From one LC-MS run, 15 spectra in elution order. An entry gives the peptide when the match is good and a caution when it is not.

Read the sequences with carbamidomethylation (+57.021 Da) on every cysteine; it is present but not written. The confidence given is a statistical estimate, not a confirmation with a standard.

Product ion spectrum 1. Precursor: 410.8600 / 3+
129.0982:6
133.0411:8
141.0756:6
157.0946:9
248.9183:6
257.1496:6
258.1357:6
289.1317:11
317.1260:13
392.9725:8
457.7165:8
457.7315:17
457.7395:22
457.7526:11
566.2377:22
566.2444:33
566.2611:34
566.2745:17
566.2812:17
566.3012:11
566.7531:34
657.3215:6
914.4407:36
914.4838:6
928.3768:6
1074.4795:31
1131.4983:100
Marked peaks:
y7: 914.4407
y7^2: 457.7315
y8: 1074.4795
y9: 1131.4983
y9^2: 566.2611
b2: 157.0946
b3: 317.1260
a3: 289.1317
imm(C(cam)): 133.0411
What it could be:
#1 VGCPRPECQK - 0.85
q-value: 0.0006

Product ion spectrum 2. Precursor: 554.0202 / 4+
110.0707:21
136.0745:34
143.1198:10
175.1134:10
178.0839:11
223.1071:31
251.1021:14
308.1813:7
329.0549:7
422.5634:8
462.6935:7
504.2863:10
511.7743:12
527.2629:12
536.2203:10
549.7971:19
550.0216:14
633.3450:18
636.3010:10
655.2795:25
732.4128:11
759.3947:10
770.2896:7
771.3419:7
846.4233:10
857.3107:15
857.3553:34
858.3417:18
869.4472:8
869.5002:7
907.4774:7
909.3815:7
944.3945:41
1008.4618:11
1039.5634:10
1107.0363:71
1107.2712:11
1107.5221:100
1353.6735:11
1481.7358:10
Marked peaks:
y4: 504.2863
y6: 732.4128
y7: 869.4472
y9: 1039.5634
y11^2: 633.3450
y11^3: 422.5634
y13: 1481.7358
y9-17^2: 511.7743
a2: 143.1198
precursor^2: 1107.0363
imm(H): 110.0707
What it could be:
#1 GLHGEHTESPEGIHDISNKR - 0.90
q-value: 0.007

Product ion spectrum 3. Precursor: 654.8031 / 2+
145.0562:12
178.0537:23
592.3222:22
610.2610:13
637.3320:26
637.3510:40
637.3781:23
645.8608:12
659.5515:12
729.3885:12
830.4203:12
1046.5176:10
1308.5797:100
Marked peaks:
y6: 592.3222
y7: 729.3885
y8: 830.4203
y10: 1046.5176
What it could be:
#1 FDSETHGFAAAR - 0.90
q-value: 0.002

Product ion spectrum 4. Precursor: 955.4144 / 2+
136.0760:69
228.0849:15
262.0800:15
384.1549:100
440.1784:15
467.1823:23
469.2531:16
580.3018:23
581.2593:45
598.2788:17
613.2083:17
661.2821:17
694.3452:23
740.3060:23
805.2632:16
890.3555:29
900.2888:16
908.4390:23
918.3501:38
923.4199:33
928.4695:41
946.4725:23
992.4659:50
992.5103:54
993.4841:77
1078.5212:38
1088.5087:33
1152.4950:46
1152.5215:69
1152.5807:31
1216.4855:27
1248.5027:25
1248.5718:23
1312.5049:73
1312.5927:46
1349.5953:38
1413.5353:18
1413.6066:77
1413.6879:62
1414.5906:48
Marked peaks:
y6: 694.3452
y9: 992.4659
y10: 1152.5215
y12: 1413.6066
b3: 384.1549
b5: 598.2788
b7: 918.3501
b10: 1216.4855
y10-64: 1088.5087
y12-64: 1349.5953
b6-18: 740.3060
a7: 890.3555
precursor-64^2: 923.4199
imm(Y): 136.0760
What it could be:
#1 YGYITCCPSNLGTTM(ox)R - 0.90
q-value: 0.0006

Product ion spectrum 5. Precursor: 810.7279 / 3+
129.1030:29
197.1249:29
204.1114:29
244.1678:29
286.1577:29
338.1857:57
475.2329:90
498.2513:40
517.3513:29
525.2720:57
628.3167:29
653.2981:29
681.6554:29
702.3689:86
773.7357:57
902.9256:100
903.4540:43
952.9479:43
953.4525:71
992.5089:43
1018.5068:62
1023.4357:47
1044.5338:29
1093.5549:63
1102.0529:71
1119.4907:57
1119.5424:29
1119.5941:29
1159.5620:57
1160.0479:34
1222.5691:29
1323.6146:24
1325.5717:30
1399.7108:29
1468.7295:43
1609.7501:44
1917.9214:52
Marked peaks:
y2: 338.1857
y3: 475.2329
y5: 702.3689
y8: 1018.5068
y9: 1119.5424
y12: 1468.7295
y16^2: 902.9256
y17: 1917.9214
y19^2: 1044.5338
What it could be:
#1 LDNGLIAGHAYSVTGMQQVHYR - 0.90
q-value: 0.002

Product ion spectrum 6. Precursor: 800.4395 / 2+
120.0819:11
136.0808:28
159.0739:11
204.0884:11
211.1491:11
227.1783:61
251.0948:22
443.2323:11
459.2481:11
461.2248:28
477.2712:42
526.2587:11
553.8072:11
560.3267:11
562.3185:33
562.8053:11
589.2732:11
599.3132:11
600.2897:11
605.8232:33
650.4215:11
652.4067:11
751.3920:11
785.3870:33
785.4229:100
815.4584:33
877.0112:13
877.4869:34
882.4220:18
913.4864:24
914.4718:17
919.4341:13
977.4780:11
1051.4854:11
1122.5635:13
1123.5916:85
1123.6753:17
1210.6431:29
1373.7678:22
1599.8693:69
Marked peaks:
y7: 785.4229
y8: 913.4864
y10: 1123.5916
y10^2: 562.3185
y11: 1210.6431
y11^2: 605.8232
b2: 227.1783
b4: 477.2712
b7: 815.4584
y4-18: 443.2323
precursor: 1599.8693
What it could be:
#1 LLYSPLQPNIEQGK - 0.90
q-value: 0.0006

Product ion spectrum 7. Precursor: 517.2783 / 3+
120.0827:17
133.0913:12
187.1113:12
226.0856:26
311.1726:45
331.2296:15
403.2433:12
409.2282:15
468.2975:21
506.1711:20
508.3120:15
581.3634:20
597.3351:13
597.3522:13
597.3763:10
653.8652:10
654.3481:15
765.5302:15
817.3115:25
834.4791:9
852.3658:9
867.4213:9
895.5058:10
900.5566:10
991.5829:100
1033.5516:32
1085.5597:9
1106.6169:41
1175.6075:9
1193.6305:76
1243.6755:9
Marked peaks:
y3: 331.2296
y4: 468.2975
y5: 581.3634
y9: 991.5829
y10: 1106.6169
y11: 1193.6305
y11^2: 597.3351
y12^2: 653.8652
y11-18: 1175.6075
b2-18: 226.0856
What it could be:
#1 ENISDPEALLHIAK - 0.90
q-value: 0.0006

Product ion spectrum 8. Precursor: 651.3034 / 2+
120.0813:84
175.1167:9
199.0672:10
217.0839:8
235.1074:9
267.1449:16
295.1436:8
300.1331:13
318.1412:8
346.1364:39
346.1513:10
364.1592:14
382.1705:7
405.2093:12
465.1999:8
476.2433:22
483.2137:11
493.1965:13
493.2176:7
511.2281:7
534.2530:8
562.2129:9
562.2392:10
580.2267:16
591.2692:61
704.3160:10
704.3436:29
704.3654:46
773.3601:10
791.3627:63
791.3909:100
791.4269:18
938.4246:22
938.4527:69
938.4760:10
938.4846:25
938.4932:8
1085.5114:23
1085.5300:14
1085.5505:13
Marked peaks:
y1: 175.1167
y3: 405.2093
y4: 476.2433
y5: 591.2692
y6: 704.3654
y7: 791.3909
y8: 938.4527
y9: 1085.5300
b2: 217.0839
b4: 511.2281
y9-18^2: 534.2530
b3-18: 346.1364
b4-18: 493.2176
int. SF: 235.1074
int. FF: 295.1436
imm(F): 120.0813
What it could be:
#1 ESFFSLDATER - 0.99
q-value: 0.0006

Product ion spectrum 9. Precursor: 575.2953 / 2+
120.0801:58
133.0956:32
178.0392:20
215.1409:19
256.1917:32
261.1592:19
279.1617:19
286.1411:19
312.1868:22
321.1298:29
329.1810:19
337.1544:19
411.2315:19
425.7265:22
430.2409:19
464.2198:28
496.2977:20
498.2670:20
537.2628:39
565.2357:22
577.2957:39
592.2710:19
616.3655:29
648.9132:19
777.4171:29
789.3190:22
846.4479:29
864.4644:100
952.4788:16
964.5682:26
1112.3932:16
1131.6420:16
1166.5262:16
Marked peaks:
y4: 464.2198
y5: 577.2957
y7: 777.4171
y8: 864.4644
b3: 286.1411
y8-18: 846.4479
What it could be:
#1 EGVSSILDMAK - 0.90
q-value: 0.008

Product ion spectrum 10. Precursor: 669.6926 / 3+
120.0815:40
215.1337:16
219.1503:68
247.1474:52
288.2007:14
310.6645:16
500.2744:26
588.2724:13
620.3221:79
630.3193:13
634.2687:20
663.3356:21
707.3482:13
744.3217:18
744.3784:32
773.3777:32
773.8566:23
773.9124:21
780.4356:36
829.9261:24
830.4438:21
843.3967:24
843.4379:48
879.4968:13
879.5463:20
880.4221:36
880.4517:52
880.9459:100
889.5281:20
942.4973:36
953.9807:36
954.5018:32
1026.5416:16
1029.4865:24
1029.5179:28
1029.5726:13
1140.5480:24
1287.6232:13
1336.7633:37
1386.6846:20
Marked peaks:
y2: 288.2007
y4: 500.2744
y8: 942.4973
y9: 1029.5179
y18^2: 954.5018
b8: 780.4356
b9: 879.4968
What it could be:
#1 VRDGPAIAVVSVVEDPDLR - 0.90
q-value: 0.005

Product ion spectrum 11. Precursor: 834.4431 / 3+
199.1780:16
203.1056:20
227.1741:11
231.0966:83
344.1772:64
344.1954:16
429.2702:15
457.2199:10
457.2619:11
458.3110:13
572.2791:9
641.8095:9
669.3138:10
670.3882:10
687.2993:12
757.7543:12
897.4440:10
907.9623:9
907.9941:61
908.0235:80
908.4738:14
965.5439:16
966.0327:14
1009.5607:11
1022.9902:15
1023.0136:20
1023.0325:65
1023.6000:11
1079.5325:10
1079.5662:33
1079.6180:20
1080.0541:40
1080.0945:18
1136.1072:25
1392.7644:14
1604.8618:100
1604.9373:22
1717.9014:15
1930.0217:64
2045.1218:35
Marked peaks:
y4: 458.3110
y6: 670.3882
y9: 1009.5607
y12: 1392.7644
y14: 1604.8618
y16^2: 908.0235
y17: 1930.0217
y18^2: 1023.0325
y19^2: 1079.5662
y20^2: 1136.1072
b2: 231.0966
b3: 344.1772
b4: 457.2619
b5: 572.2791
b8: 897.4440
b6-18: 669.3138
b16-17^2: 907.9623
a2: 203.1056
a4: 429.2702
int. LL-28: 199.1780
int. LL: 227.1741
What it could be:
#1 TELLDDPIPDQVRPIEPDIVAR - 0.90
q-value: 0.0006

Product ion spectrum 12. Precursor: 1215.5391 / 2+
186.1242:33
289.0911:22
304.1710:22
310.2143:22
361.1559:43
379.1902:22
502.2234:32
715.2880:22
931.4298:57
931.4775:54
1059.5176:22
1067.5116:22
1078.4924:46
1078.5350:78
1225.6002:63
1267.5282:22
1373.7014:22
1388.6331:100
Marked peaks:
y8: 931.4298
y9: 1078.5350
y10: 1225.6002
y11: 1388.6331
int. TCV: 361.1559
What it could be:
#1 MTTCVTGQYYFFPSQSDLER - 0.60

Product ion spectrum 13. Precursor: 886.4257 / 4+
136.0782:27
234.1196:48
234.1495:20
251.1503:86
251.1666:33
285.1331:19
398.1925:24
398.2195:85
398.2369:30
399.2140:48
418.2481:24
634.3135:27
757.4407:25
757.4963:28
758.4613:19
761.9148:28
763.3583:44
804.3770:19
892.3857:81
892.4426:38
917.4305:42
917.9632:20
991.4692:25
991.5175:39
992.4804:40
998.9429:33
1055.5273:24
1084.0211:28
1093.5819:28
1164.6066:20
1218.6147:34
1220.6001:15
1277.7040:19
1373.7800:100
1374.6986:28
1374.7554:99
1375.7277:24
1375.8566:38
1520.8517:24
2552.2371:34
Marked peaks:
y4: 418.2481
y6: 634.3135
y7: 763.3583
y8: 892.3857
y9: 991.4692
y11: 1218.6147
b14^2: 804.3770
b16^2: 917.4305
b18^2: 1055.5273
b19^2: 1084.0211
b23: 2552.2371
int. ANLV: 398.2369
imm(Y): 136.0782
What it could be:
#1 TLHCTPIASLDHFNPEYLGSANLVEESEATAR - 0.90
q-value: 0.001

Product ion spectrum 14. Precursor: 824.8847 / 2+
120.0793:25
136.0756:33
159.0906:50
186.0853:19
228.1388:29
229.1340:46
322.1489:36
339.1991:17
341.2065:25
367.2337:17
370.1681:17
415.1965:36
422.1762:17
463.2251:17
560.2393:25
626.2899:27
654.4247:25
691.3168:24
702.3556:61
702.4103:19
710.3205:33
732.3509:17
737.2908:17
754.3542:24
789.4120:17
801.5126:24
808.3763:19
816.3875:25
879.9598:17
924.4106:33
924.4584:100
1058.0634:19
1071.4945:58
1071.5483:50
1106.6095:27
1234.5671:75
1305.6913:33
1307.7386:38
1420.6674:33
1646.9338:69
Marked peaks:
y5: 626.2899
y8: 924.4584
y9: 1071.4945
y10: 1234.5671
y11: 1420.6674
b3: 415.1965
b4-18: 560.2393
precursor-17^2: 816.3875
imm(F): 120.0793
imm(Y): 136.0756
imm(W): 159.0906
What it could be:
#1 EVWYFGLQYNDSK - 0.90
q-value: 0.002

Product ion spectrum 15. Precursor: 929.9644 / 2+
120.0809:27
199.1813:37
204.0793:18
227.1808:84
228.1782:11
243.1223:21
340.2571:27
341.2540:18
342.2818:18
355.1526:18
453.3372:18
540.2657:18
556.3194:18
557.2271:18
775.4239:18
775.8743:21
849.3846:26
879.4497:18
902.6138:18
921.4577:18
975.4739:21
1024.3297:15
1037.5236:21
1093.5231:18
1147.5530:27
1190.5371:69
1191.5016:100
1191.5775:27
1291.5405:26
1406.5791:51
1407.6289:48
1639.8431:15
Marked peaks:
y7: 849.3846
y11: 1291.5405
y12: 1406.5791
b3: 340.2571
b4: 453.3372
a2: 199.1813
precursor-17^2: 921.4577
What it could be:
#1 LLILDTPDEVADWCAK - 0.90
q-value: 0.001

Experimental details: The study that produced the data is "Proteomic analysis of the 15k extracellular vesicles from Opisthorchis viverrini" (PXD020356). Taxon: Opisthorchis viverrini. Recorded for this sample: material: extracellular vesicles pelleting at 15,000 g (microvesicles); extract: EV cargo (luminal) proteins. The enzyme used for digestion was trypsin. MS instrument: TripleTOF 6600.